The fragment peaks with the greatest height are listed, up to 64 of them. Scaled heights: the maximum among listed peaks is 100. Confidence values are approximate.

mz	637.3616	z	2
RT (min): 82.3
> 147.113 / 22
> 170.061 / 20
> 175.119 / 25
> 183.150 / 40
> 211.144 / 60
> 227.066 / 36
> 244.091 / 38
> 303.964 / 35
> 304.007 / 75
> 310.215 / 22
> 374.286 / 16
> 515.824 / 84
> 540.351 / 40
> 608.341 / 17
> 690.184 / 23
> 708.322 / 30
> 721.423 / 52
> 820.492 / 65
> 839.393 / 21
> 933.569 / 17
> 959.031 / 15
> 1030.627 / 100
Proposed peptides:
  DQPLVIQFSVK, probability 0.99
Intensity explained: 62%; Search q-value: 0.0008; Observed mass: 1272.709 Da
Labelled peaks: 147.113: y1, 183.150: int. PL-CO, 211.144: int. PL, 227.066: b2-NH3, 244.091: b2, 515.824: y9 2+, 608.341: y5, 721.423: y6, 820.492: y7, 933.569: y8, 1030.627: y9

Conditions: The sample is from Danio rerio. Conditions of this sample: material: photoreceptor outer segments (retina); genotype: bbs1 knockout; time: adult, 5 months; extract: sucrose gradient enriched outer segments. Proteins were subjected to digestion with trypsin. Mass spectrometer: Q Exactive HF. Fragmentation method: HCD.